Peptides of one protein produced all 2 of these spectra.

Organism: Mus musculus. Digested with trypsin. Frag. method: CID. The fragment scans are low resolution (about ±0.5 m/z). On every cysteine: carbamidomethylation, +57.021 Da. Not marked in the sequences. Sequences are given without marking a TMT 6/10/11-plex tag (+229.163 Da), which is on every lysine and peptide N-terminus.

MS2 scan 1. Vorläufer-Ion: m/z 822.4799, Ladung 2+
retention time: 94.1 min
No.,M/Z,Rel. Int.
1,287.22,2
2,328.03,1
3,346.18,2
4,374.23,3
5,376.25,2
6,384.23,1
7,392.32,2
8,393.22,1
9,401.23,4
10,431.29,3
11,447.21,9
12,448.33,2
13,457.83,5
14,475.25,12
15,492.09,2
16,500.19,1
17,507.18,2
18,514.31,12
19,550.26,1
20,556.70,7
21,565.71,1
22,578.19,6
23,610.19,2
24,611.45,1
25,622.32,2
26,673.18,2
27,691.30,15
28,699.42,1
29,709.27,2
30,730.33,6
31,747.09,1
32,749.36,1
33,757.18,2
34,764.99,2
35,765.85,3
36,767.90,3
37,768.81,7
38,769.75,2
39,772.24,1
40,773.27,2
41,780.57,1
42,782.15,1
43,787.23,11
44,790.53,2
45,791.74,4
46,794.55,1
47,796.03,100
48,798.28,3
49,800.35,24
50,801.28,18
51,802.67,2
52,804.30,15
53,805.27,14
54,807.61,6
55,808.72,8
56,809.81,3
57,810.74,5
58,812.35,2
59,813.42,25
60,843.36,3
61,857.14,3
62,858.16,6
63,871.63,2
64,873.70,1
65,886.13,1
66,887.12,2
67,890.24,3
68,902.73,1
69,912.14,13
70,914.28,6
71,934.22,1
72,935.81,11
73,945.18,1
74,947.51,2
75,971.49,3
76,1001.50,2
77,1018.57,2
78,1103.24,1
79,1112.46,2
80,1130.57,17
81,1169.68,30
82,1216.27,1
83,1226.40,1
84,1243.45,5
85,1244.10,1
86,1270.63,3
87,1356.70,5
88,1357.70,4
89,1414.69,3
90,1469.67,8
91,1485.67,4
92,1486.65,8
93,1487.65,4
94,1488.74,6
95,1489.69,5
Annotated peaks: y3 (401.23); y4 (514.31); y6 (730.33); y7 (843.36); y8 (971.49); y10 (1169.68); y11 (1270.63); b2 (374.23); b3 (475.25); b5 (673.18); b7 (914.28); b9 (1130.57); b10 (1243.45); b11 (1356.70); b12 (1469.67); a2 (346.18); a3 (447.21); prec-18(2+) (813.42)
Proposed peptide: GSTPTQISEIIIR
ID confidence: 0.99
Also possible: none

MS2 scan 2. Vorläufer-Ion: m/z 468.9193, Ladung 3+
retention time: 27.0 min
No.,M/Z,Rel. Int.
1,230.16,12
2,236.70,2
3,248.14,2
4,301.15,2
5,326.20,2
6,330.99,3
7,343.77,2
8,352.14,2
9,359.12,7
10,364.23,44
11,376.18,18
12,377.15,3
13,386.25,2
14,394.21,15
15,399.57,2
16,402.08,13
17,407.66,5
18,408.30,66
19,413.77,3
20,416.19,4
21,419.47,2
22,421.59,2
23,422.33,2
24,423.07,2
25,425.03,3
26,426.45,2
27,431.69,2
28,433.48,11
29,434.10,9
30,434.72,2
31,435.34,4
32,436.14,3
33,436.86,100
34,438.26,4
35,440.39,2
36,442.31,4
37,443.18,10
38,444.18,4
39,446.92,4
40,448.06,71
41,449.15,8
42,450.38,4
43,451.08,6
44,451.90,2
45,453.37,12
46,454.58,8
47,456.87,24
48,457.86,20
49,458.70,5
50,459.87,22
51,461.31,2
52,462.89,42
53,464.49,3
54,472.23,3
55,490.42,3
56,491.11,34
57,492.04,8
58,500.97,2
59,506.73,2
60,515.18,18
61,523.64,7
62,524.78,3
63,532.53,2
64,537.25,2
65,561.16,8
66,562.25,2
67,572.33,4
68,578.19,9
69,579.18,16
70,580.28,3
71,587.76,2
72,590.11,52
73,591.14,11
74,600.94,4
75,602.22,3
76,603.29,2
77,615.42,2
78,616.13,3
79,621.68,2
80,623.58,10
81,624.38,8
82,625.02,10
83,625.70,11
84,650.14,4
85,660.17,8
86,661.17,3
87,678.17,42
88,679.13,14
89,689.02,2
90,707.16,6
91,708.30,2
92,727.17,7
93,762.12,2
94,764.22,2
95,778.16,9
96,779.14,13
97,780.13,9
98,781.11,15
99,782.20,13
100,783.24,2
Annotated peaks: y3 (376.18); y4 (491.11); y5 (590.11); y6 (727.17); y6(2+) (364.23); b3 (579.18); b4 (678.17); b5(2+) (408.30); b7(2+) (515.18); b3-18 (561.16); b4-18 (660.17); prec-18(3+) (462.89); y3+i (377.15); b3-18+i (562.25); b3+i (580.28); y5+i (591.14); b4-18+i (661.17); b4+i (679.13)
Proposed peptide: YVSVHVDNSR
ID confidence: 0.99
Also possible: none

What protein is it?
E3 ubiquitin-protein ligase MYCBP2 (Mycbp2, Q7TPH6).